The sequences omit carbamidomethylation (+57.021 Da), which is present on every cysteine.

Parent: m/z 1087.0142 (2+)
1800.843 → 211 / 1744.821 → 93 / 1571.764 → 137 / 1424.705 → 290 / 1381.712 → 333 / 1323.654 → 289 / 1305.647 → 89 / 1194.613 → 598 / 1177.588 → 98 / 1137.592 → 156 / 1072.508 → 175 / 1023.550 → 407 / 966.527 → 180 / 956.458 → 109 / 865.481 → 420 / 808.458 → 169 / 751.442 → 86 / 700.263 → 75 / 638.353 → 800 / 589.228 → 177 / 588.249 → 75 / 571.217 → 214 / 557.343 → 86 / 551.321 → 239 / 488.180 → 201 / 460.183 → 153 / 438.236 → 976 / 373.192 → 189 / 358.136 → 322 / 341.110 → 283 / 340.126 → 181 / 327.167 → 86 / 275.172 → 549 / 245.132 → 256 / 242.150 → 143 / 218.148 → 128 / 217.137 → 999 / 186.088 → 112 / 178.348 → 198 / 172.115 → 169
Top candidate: TNDSSSAEPLVGGETVFYGSR 60%
Measured neutral mass: 2172.014 Da
Peak assignments:
- y13, 1381.712
- y10, 1072.508

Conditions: Source species: Arabidopsis thaliana. The sample: material: whole seedlings; time: 11 days old. Digestion was done with trypsin. Instrument: Orbitrap Fusion Lumos; fragmentation: HCD.